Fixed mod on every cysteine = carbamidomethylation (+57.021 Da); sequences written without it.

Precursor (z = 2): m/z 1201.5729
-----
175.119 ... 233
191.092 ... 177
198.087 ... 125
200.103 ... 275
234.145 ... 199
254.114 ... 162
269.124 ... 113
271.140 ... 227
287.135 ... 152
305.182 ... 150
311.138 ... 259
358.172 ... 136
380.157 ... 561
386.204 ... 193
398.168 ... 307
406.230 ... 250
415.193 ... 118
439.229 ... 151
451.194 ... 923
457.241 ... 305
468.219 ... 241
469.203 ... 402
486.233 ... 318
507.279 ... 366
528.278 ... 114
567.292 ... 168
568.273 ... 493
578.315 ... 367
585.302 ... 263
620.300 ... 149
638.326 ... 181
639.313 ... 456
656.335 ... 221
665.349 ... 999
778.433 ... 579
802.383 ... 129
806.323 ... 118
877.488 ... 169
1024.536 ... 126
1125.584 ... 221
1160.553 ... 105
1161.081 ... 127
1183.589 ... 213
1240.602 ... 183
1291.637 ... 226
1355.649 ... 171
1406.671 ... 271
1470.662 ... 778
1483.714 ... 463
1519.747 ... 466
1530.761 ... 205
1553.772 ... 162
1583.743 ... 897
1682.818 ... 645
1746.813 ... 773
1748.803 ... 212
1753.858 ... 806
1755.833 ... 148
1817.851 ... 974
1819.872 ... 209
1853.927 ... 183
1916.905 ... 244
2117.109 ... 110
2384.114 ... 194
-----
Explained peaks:
- 234.145: y2
- 305.182: y3
- 406.230: y4
- 507.279: y5
- 578.315: y6
- 665.349: y7
- 778.433: y8
- 1024.536: y10
- 1125.584: y11
- 1240.602: y12
- 1355.649: y13
- 1470.662: y14
- 1583.743: y15
- 1746.813: y16
- 1817.851: y17
- 1916.905: y18
- 200.103: b2
- 271.140: b3
- 415.193: b5
- 486.233: b6
- 585.302: b7
- 656.335: b8
- 1291.637: y13-64
- 1406.671: y14-64
- 1519.747: y15-64
- 1682.818: y16-64
- 1753.858: y17-64
- 254.114: b3-17
- 311.138: b4-17
- 398.168: b5-17
- 468.219: b6-18
- 469.203: b6-17
- 567.292: b7-18
- 568.273: b7-17
- 638.326: b8-18
- 639.313: b8-17
- 802.383: b9-17
- 287.135: int AAGS
Plausible peptides: {"QAAGSAVAYLDDDTM[Oxidation]VLSATTASK": "confident, 99%"}
Mods: oxidation on M15
Calculated mass: 2401.1319 Da
Precursor mass error: -0.3 ppm
Matched intensity: 71%
Bond coverage: 19 of 23
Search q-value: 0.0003
Taxon: Streptomyces rimosus
Measured neutral mass: 2401.131 Da
Order not fixed by the main ion series: Q1-A2, G4-S5, M15-V16, S23-K24

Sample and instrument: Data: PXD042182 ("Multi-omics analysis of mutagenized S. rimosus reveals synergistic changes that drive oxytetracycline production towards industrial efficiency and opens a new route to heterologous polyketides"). Taxonomy: Streptomyces rimosus subsp. rimosus. Recorded for this sample: material: cells. Protein cleavage by trypsin. Mass spectrometer: Q Exactive HF. The software merged each recognised isotope cluster into one peak at charge 1.